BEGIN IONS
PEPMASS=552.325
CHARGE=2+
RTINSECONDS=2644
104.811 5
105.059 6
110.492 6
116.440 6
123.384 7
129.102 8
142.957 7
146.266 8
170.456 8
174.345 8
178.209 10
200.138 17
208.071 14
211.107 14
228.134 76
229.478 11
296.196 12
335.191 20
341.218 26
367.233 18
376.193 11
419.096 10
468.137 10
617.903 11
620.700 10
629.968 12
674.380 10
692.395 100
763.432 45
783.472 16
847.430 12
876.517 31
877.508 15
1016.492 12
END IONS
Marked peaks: y3 +STK (335.191) | y6 +PFL (692.395) | y7 +A (763.432) | y8 +L (876.517) | b2 +IN (228.134) | b3 +L (341.218) | y1-H2O (129.102) | y6-H2O (674.380) | b2-NH3 (211.107) | a2 (200.138)
Rank 1: INLAPFLSTK
Reliability: 0.90
PTMs: none | Theoretical neutral mass: 1102.6386 Da | Explained intensity: 59% | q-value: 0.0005 | Source protein: FAD dependent oxidoreductase (Fjoh_1858, A5FIT3) | Position in protein: 107-116 | Observed mass: 1102.635 Da

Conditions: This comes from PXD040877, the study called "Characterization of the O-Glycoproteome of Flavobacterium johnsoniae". The sample derives from Flavobacterium johnsoniae UW101. For digestion, trypsin was used. The mass spectrometer was Orbitrap Fusion Lumos.